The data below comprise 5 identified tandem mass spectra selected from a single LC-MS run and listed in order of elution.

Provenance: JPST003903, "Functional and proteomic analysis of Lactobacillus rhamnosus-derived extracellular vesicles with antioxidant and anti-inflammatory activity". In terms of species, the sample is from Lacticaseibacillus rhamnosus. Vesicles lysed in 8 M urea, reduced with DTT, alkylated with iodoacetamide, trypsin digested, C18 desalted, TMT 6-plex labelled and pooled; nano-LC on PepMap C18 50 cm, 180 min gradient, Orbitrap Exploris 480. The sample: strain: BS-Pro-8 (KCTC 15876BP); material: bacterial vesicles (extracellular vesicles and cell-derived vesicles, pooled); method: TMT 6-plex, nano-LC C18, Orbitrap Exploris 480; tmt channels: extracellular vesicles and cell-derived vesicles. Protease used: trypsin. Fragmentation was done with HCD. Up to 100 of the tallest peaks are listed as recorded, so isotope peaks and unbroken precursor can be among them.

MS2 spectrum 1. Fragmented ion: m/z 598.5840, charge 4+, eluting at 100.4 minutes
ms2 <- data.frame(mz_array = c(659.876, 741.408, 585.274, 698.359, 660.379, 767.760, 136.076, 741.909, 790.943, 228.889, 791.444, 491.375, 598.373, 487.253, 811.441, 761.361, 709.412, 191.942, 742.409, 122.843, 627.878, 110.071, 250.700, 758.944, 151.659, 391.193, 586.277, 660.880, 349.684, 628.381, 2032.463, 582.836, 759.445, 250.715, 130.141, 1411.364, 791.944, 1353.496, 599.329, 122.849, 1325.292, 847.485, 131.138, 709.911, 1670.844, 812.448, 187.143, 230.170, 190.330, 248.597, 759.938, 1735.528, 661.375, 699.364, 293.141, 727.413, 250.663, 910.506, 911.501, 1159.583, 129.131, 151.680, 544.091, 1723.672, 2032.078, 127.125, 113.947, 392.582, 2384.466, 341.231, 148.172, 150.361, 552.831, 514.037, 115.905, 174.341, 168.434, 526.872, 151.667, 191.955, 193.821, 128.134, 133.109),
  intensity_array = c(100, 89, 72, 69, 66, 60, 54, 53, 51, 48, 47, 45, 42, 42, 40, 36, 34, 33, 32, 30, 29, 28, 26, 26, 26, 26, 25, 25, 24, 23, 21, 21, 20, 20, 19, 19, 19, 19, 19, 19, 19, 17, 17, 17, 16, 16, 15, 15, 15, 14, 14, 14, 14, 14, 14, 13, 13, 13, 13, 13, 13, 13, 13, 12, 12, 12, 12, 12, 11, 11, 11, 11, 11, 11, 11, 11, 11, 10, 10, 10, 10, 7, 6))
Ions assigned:
391.193,y3
585.274,y5
293.141,y5++
698.359,y6
349.684,y6++
811.441,y7
910.506,y8
552.831,b6++
659.876,b8++
741.408,b9++
790.943,b10++
847.485,b11++
110.071,immonium H
136.076,immonium Y
230.170,tag ion
127.125,tag reporter
128.134,tag reporter
129.131,tag reporter
130.141,tag reporter
131.138,tag reporter
586.277,y5 isotope
660.379,b8++ isotope
660.880,b8++ 2nd isotope
661.375,b8++ 3rd isotope
699.364,y6 isotope
741.909,b9++ isotope
742.409,b9++ 2nd isotope
791.444,b10++ isotope
791.944,b10++ 2nd isotope
812.448,y7 isotope
911.501,y8 isotope
Sequence: (tmt)-ALK(tmt)EM(ox)GVDYVIIGHSER
Assignment confidence: 90%
Modifications: a TMT 6/10/11-plex tag on the N-terminus, a TMT 6/10/11-plex tag on K3 and oxidation on M5
Elemental formula: C100[13C]8H177N25[15N]2O31S
Calculated monoisotopic mass: 2390.3034 Da
Intensity explained: 50%
Source protein: Triosephosphate isomerase (tpiA, A0A0J6UPB2)
Residues the ladder does not order: A1-G6, V7-D8, G13-H14, S15-R17

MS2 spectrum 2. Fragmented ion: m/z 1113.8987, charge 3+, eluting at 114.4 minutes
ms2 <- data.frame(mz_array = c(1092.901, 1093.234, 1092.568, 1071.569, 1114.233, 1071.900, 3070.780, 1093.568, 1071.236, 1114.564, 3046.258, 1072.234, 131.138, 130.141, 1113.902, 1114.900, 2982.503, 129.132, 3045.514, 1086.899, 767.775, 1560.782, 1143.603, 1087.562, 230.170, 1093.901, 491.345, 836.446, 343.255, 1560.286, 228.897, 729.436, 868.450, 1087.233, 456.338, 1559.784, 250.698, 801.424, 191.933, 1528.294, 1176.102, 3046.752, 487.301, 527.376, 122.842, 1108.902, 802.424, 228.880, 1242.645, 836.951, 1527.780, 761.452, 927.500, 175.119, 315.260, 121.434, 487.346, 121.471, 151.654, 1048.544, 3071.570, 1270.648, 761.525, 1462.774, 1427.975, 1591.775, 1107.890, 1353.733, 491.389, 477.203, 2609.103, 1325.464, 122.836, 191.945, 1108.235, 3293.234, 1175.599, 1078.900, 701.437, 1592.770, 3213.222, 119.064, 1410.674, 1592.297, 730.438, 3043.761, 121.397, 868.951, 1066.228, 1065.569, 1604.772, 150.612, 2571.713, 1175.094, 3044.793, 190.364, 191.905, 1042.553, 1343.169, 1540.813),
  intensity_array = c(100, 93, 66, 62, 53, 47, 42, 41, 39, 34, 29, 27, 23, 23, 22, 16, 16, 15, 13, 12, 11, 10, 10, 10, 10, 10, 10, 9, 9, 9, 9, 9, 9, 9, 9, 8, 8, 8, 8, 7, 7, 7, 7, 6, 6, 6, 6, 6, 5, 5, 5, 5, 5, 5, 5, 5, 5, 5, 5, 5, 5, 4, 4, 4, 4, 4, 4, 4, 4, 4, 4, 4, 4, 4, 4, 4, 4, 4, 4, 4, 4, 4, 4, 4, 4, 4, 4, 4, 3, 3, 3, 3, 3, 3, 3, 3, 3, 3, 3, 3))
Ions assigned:
175.119,y1
487.301,y4
801.424,y7
868.450,y13++
1175.094,y19++
343.255,b1
456.338,b2
527.376,b3
729.436,b5
836.446,y13-CH4SO++
927.500,b7-CH4SO
1540.813,b13-CH4SO
315.260,a1
701.437,a5
1092.568,parent-CH4SO+++
1107.890,parent-H2O+++
1113.902,parent+++
230.170,tag ion
129.132,tag reporter
130.141,tag reporter
131.138,tag reporter
730.438,b5 isotope
802.424,y7 isotope
836.951,y13-CH4SO++ isotope
868.951,y13++ isotope
1092.901,parent-CH4SO+++ isotope
1093.234,parent-CH4SO+++ 2nd isotope
1093.568,parent-CH4SO+++ 3rd isotope
1114.233,parent+++ isotope
1114.564,parent+++ 2nd isotope
1114.900,parent+++ 3rd isotope
1175.599,y19++ isotope
1176.102,y19++ 2nd isotope
Sequence: (tmt)-LIASDM(ox)DGTLLNDK(tmt)M(ox)EVSDENAQAIR
Assignment confidence: 90%
Modifications: a TMT 6/10/11-plex tag on the N-terminus, oxidation on M6, a TMT 6/10/11-plex tag on K14 and oxidation on M15
Elemental formula: C133[13C]8H237N35[15N]2O51S2
Calculated monoisotopic mass: 3338.6740 Da
Intensity explained: 51%
Residues the ladder does not order: S4-D5, M6-D7, G8-D13, K14-D19, E20-A22, Q23-I25

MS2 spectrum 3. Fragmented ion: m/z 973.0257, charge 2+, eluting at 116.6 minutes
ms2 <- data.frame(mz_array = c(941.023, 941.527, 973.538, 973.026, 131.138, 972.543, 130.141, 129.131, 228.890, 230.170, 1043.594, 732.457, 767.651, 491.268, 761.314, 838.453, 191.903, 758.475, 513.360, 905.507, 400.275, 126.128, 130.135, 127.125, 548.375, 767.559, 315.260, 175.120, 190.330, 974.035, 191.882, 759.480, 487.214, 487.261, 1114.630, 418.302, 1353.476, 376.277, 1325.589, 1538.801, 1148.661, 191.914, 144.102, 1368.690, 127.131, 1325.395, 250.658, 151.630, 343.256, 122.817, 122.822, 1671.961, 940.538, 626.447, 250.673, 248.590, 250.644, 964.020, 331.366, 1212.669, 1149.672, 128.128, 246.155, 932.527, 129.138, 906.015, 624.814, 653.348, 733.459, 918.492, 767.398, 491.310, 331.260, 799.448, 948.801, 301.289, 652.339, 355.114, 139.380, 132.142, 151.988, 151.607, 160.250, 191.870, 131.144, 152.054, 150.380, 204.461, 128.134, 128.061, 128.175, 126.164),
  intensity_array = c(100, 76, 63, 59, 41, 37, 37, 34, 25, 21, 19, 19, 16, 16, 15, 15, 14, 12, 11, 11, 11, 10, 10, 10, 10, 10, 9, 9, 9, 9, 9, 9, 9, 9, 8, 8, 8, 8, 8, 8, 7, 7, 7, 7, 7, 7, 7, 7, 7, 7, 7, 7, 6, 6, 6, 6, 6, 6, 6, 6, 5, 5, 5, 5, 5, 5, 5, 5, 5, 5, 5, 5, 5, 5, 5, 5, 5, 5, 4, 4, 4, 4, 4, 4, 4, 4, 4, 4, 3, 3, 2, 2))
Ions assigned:
175.120,y1
343.256,b1
400.275,b2
513.360,b3
626.447,b4
1043.594,b9
1114.630,b10
838.453,y9-CH4SO
1368.690,y15-CH4SO
1538.801,y17-CH4SO
315.260,a1
941.023,parent-CH4SO++
964.020,parent-H2O++
973.026,parent++
230.170,tag ion
126.128,tag reporter
127.125,tag reporter
127.131,tag reporter
128.128,tag reporter
128.134,tag reporter
129.131,tag reporter
129.138,tag reporter
130.135,tag reporter
130.141,tag reporter
131.138,tag reporter
131.144,tag reporter
132.142,tag reporter isotope
941.527,parent-CH4SO++ isotope
Sequence: (tmt)-IGILTSGGDAPGM(ox)NAAVR
Assignment confidence: 90%
Modifications: a TMT 6/10/11-plex tag on the N-terminus and oxidation on M13
Elemental formula: C79[13C]4H142N23[15N]O27S
Calculated monoisotopic mass: 1944.0302 Da
Intensity explained: 50%
Source protein: ATP-dependent 6-phosphofructokinase (pfkA, A0A0E3CQC0)
Residues the ladder does not order: T5-D9, P11-V17

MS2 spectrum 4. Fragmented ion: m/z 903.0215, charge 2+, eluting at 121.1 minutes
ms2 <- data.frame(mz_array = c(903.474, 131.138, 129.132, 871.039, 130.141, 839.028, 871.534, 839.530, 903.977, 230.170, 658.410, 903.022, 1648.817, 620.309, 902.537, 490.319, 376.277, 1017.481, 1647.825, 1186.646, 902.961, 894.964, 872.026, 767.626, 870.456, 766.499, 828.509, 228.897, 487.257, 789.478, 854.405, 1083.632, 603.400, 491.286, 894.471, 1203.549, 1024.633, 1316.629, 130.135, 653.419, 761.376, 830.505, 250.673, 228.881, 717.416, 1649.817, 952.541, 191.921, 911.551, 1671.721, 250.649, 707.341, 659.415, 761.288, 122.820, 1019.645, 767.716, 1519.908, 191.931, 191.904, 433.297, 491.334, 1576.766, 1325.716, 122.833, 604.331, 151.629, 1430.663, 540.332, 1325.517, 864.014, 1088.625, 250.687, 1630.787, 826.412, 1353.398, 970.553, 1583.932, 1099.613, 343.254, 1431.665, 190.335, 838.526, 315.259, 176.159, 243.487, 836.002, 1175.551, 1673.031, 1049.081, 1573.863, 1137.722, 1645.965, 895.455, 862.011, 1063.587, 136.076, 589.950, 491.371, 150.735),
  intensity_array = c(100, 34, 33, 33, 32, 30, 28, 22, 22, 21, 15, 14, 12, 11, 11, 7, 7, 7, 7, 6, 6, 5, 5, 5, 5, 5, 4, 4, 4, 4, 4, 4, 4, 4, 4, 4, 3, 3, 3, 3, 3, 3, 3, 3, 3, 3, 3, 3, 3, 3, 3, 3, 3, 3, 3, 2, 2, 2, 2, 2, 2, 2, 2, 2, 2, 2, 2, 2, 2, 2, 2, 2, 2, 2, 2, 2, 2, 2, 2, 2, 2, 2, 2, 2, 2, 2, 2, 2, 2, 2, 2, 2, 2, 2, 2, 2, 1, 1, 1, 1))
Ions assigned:
376.277,y1
433.297,y2
658.410,y5
828.509,y7
1088.625,y9
604.331,b3
717.416,b4
830.505,b5
911.551,y8-CH4SO
1024.633,y9-CH4SO
1137.722,y10-CH4SO
540.332,b3-CH4SO
653.419,b4-CH4SO
766.499,b5-CH4SO
970.553,b7-CH4SO
903.022,parent++
230.170,tag ion
129.132,tag reporter
130.135,tag reporter
130.141,tag reporter
131.138,tag reporter
659.415,y5 isotope
Sequence: (tmt)-M(ox)NLILM(ox)GLPGAGK(tmt)
Assignment confidence: 85%
Modifications: a TMT 6/10/11-plex tag on the N-terminus, oxidation on M1, oxidation on M6 and a TMT 6/10/11-plex tag on K13
Elemental formula: C74[13C]8H143N17[15N]2O21S2
Calculated monoisotopic mass: 1804.0356 Da
Intensity explained: 30%
Source protein: Adenylate kinase (adk, A0A0D6U9Y2)
Residues the ladder does not order: M1-L3, G7-L8, P9-A11
Likely also present: (tmt)-SSTDSFYWLNK(tmt), 2+, precursor 903.48. Ions: y2 490.319, y3 603.400, b4 620.309, b5 707.341, y4 789.478, b6 854.405, y5 952.541, y6 1099.613, y7 1186.646, b8 1203.549, b9 1316.629

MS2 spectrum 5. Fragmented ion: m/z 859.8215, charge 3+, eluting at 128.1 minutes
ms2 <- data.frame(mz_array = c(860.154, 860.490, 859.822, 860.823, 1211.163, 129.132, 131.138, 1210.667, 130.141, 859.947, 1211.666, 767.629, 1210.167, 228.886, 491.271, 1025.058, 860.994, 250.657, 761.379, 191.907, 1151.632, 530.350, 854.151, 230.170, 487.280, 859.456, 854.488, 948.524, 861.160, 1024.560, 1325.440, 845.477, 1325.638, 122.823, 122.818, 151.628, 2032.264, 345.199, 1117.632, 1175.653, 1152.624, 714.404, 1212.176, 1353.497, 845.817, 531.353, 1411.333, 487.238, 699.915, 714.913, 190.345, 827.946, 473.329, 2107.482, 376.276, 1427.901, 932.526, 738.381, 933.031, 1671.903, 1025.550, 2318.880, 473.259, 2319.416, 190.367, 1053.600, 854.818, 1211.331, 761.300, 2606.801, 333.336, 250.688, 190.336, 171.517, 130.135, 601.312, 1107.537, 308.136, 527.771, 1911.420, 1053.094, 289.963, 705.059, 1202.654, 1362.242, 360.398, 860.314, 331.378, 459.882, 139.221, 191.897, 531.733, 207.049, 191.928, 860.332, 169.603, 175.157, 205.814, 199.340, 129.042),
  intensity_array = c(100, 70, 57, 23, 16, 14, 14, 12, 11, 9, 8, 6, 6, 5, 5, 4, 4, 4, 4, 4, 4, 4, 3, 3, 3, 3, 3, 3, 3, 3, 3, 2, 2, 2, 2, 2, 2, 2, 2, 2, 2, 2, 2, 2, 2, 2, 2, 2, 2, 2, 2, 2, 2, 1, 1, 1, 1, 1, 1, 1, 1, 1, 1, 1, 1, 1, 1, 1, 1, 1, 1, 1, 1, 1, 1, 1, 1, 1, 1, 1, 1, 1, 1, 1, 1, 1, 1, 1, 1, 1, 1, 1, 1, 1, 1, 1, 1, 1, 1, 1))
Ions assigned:
376.276,y1
473.329,y2
530.350,y3
1151.632,y8
932.526,y15++
1053.094,y18++
345.199,b1
473.259,b2
601.312,b4
714.404,b5
1024.560,b17++
854.151,parent-NH3+++
859.822,parent+++
230.170,tag ion
129.132,tag reporter
130.135,tag reporter
130.141,tag reporter
131.138,tag reporter
531.353,y3 isotope
854.488,parent-NH3+++ isotope
854.818,parent-NH3+++ 2nd isotope
860.154,parent+++ isotope
860.490,parent+++ 2nd isotope
860.823,parent+++ 3rd isotope
933.031,y15++ isotope
1025.058,b17++ isotope
1053.600,y18++ isotope
Sequence: (tmt)-DQGALTVGVVTRPFTFEGPK(tmt)
Assignment confidence: 90%
Modifications: a TMT 6/10/11-plex tag on the N-terminus and a TMT 6/10/11-plex tag on K20
Elemental formula: C112[13C]8H191N27[15N]2O33
Calculated monoisotopic mass: 2576.4368 Da
Intensity explained: 65%
Source protein: Cell division protein FtsZ (ftsZ, A0A508Z3R2)
Residues the ladder does not order: G3-A4, T6-R12, P13-E17